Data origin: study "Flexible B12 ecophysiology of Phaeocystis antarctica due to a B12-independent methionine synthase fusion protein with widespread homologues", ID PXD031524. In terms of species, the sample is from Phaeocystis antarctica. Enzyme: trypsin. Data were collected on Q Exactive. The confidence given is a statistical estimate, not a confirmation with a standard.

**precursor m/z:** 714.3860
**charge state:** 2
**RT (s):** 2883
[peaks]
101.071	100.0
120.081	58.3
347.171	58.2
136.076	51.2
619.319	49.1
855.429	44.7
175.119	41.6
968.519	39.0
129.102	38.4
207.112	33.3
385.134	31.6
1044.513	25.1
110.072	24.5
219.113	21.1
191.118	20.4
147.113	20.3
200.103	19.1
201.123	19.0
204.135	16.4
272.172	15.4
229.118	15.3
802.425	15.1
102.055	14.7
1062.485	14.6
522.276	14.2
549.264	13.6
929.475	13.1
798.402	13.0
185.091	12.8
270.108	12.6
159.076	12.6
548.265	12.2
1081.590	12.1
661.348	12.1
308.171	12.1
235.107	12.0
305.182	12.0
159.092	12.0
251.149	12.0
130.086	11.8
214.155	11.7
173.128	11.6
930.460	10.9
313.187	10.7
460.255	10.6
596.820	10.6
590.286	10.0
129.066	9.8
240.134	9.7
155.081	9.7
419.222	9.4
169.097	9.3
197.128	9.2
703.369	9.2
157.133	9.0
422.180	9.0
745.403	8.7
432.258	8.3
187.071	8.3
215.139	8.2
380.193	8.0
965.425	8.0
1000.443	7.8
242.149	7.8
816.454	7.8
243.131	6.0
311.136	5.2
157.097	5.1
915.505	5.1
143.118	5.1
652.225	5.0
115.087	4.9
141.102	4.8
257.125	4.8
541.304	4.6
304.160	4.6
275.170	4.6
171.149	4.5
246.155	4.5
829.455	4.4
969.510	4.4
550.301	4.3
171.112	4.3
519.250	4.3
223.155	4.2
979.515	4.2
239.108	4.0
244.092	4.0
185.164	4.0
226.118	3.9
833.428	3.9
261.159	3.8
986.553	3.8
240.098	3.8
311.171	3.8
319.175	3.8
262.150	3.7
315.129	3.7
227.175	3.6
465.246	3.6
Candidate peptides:
  FAQIIGHIENTGK | 99%
Mods: none
Formula: C64H102N18O19
Explained intensity: 44%
Protein: Ribosomal protein L2 C-terminal domain-containing protein (PANT1444_LOCUS7450, A0A7S0EFU0)
Measured neutral mass: 1426.757 Da
Order not shown by the fragments: F1-A2
Peak labels:
147.113: y1
204.135: y2
305.182: y3
419.222: y4
548.265: y5
661.348: y6
798.402: y7
855.429: y8
968.519: y9
1081.590: y10
541.304: y10^2
219.113: b2
347.171: b3
460.255: b4
129.102: y1-H2O
130.086: y1-NH3
596.820: y11-NH3^2
191.118: a2
319.175: a3
432.258: a4
308.171: internal IGH
313.187: internal AQI
380.193: internal HIE
101.071: immonium Q
102.055: immonium E
110.072: immonium H
120.081: immonium F